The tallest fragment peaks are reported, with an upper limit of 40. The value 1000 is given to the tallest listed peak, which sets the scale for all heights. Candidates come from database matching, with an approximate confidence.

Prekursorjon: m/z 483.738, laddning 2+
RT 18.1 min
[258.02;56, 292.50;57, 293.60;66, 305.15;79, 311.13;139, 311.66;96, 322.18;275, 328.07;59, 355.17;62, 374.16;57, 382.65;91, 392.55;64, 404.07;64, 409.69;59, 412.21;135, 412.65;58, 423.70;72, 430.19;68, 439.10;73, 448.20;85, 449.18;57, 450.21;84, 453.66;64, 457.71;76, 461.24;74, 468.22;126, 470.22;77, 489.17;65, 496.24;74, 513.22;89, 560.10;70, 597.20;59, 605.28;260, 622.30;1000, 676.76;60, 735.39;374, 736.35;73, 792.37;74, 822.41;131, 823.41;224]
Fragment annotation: 322.18 is y2 +FR | 622.30 is y4 +HY | 311.66 is y4++ | 735.39 is y5 +L | 822.41 is y6 +S | 792.37 is b7 | 468.22 is y3-NH3 | 605.28 is y4-NH3 | 448.20 is HYF internal
Sequences that fit: {"SGSLHYFR": "probable"}
Molecular formula: C44H63N13O12; Share of listed intensity explained: 50%; Bonds covered: 5 of 7; Termini: one end was not made by the enzyme; Order not shown by the fragments: S1-G2, H5-Y6

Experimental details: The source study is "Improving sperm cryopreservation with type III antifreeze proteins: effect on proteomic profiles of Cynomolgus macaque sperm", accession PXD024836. Sample details: organism: Macaca fascicularis; material: sperm. Digestion protease: trypsin. Measured on timsTOF Pro.